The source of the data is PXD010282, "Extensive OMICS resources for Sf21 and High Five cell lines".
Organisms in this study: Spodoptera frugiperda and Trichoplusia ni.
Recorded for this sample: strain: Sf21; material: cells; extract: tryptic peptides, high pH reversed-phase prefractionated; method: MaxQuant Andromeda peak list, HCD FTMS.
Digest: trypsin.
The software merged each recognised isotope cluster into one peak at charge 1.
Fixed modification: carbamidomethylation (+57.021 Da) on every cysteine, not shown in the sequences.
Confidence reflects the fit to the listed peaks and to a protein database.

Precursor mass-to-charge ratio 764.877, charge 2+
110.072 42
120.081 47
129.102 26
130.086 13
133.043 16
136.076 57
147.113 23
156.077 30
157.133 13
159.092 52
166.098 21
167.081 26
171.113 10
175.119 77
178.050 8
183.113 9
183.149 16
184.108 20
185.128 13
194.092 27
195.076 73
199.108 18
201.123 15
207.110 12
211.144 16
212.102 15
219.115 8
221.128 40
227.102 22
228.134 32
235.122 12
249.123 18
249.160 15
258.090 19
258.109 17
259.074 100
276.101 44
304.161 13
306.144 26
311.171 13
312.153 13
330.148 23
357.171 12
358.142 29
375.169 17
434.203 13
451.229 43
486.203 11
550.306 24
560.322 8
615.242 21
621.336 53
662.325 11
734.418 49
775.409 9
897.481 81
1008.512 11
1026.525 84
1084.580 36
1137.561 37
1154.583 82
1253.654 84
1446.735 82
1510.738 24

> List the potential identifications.
QM(ox)VQEYLAVFER - high, 99%

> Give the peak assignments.
mz,ion
175.119,y1
304.161,y2
451.229,y3
621.336,y5
734.418,y6
897.481,y7
1026.525,y8
1154.583,y9
1253.654,y10
276.101,b2
375.169,b3
434.203,y3-NH3
1008.512,y8-H2O
1137.561,y9-NH3
212.102,b2-CH4SO
258.090,b2-H2O
259.074,b2-NH3
311.171,b3-CH4SO
358.142,b3-NH3
486.203,b4-NH3
615.242,b5-NH3
157.133,internal-LA-CO
171.113,internal-AV
185.128,internal-LA
228.134,internal-VQ
258.109,internal-QE
120.081,imm F
136.076,imm Y

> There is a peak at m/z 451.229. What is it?
The ion y3 accounts for m/z 451.229: the last 3 residues (FER), charge 1+.